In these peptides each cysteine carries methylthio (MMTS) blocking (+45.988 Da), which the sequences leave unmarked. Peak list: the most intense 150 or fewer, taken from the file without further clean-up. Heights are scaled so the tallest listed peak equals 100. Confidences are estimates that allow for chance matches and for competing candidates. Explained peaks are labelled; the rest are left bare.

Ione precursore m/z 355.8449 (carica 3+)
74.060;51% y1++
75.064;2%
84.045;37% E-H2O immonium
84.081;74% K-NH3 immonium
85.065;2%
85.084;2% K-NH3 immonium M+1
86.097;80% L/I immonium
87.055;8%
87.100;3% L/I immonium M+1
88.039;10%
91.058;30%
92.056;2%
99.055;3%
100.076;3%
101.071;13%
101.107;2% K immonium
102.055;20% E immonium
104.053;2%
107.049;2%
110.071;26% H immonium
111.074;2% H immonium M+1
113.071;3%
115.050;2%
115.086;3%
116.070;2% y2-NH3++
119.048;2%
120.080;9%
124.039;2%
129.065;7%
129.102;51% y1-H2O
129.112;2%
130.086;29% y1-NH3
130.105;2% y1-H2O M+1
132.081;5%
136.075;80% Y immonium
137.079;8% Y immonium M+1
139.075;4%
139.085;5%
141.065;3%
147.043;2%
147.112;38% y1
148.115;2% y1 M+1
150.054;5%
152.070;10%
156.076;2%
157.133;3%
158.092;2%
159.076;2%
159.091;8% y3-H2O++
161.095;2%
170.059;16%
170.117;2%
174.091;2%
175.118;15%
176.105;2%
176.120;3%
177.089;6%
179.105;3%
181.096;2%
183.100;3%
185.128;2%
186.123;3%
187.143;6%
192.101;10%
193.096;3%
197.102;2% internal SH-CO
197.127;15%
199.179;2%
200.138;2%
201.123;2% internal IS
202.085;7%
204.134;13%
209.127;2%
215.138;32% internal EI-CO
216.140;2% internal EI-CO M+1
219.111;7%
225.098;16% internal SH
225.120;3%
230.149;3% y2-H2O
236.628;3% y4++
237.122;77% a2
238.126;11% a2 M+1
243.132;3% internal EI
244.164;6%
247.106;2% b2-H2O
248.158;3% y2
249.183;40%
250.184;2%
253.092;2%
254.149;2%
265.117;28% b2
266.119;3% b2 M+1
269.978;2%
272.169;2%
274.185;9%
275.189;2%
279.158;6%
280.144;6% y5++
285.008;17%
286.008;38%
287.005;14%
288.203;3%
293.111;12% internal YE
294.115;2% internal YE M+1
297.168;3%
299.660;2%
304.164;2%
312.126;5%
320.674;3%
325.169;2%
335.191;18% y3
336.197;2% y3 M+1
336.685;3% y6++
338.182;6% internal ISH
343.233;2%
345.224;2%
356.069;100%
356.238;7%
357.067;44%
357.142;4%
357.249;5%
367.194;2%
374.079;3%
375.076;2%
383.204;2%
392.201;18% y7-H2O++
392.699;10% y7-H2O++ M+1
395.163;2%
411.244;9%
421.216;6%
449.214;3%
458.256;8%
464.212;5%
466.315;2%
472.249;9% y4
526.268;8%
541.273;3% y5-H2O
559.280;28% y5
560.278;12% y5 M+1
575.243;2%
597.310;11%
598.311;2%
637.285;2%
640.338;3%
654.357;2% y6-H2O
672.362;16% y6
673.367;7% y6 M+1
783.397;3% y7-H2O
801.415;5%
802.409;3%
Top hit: TYEISHSTK
Match confidence: 99%
Calculated mass: 1064.5138 Da
Explained intensity: 56%
Bonds covered: 7 of 8

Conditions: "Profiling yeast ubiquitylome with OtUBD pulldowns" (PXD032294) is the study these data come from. Taxonomy: Saccharomyces cerevisiae. Sample conditions: material: whole cell lysate, affinity pulldown eluate; medium: YPD; time: mid-exponential phase. The peptides result from digestion with trypsin. The data come from Q Exactive.